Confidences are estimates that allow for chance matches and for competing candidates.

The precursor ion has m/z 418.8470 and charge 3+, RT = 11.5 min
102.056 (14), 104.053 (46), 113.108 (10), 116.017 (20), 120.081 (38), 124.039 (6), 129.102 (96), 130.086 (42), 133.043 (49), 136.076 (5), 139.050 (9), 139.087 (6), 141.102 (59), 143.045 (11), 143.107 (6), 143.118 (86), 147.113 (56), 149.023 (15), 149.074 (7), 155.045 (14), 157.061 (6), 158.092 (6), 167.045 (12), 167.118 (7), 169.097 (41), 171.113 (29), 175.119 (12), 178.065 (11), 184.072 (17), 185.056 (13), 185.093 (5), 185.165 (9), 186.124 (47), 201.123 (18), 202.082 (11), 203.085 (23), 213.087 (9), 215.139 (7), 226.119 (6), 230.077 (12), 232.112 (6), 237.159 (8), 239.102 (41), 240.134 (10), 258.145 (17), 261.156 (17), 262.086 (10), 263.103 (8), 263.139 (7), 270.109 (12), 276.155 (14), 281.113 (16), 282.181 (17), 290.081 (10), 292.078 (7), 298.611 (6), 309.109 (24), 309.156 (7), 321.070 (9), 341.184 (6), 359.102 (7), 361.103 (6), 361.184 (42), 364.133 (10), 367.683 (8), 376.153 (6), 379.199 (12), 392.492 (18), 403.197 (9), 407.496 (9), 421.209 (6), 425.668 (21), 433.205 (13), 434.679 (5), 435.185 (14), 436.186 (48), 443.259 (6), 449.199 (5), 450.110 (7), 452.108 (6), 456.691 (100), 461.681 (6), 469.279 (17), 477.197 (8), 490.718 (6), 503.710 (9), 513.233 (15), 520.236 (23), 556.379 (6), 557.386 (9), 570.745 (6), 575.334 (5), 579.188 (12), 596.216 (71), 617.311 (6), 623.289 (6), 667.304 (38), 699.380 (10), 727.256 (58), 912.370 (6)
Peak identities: y1 +K 147.113 | y2 +E 276.155 | y3 +C[+57.0215] 436.186 | y4 +C[+57.0215] 596.216 | y4++ 298.611 | y5 +M 727.256 | y5++ 364.133 | y6 +K[+57.0215] 912.370 | y6++ 456.691 | y7++ +L 513.233 | y8++ +D 570.745 | b2 +ND 230.077 | y1-H2O 129.102 | y1-NH3 130.086 | y2-H2O 258.145 | y4-NH3 579.188 | a2 202.082 | internal C[+57.0215]C[+57.0215]E 450.110 | internal MC[+57.0215]C[+57.0215] 452.108 | internal K[+57.0215]MC[+57.0215] 477.197 | imm(E) 102.056 | imm(M) 104.053 | imm(C(cam)) 133.043
First choice: NDLK[+57.0215]MC[+57.0215]C[+57.0215]EK 0.90
PTMs: carbamidomethylation on K4, carbamidomethylation on C6 and carbamidomethylation on C7
Formula: C48H83N15O18S3
Precursor mass error: -0.9 ppm
Explained intensity: 39%
Cleavages seen: 8 of 8
Observed mass: 1253.519 Da

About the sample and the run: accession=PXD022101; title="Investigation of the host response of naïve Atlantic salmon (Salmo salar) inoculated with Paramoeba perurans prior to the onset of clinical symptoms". Sample species: Salmo salar. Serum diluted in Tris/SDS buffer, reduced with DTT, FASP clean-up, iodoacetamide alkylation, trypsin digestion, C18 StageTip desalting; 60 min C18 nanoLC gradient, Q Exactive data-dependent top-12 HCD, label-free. Conditions of this sample: material: blood serum. Cleavage enzyme: trypsin. The mass spectrometer used was Q Exactive, with HCD as the fragmentation method.